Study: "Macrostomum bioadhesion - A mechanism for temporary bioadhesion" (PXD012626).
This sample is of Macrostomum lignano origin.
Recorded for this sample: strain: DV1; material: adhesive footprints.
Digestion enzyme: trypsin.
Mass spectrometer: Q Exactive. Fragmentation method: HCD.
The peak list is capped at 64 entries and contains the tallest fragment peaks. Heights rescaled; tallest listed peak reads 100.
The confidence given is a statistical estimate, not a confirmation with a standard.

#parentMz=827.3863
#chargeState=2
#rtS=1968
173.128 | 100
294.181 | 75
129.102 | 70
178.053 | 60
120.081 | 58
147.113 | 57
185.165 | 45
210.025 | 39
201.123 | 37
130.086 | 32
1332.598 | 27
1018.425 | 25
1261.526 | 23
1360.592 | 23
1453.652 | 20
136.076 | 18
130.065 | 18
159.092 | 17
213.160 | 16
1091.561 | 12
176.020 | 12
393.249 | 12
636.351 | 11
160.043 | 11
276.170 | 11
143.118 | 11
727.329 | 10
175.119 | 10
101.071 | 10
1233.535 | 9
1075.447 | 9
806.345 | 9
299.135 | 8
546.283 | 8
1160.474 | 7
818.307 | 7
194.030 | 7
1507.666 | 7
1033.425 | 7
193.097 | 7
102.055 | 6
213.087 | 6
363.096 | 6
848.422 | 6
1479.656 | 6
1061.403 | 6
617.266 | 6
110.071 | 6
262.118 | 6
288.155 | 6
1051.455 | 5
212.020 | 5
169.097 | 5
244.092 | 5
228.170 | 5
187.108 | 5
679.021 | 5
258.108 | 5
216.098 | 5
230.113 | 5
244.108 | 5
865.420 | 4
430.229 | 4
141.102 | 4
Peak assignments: y1 (147.11), y2 (294.18), y3 (393.25), y5 (636.35), y7 (848.42), y9 (1091.56), y9++ (546.28), y12 (1453.65), y12++ (727.33), b2 (201.12), b3 (288.16), b7 (806.35), b9 (1018.43), b10 (1075.45), b11 (1261.53), b12 (1360.59), b13 (1507.67), y1-H2O (129.10), y1-NH3 (130.09), y2-H2O (276.17), a2 (173.13), a11 (1233.54), a12 (1332.60), VS-H2O internal (169.10), VS internal (187.11), PD internal (213.09), GW internal (244.11), SC[Carbamidomethyl]D internal (363.10), imm(F) (120.08), imm(W) (159.09)
Matches:
#1 TVSC[Carbamidomethyl]DSRPDGWVFK, probability 0.99
PTMs: carbamidomethylation on C4 | Molecular formula: C72H108N20O23S | Explained intensity: 65% | Precursor neutral mass: 1652.758 Da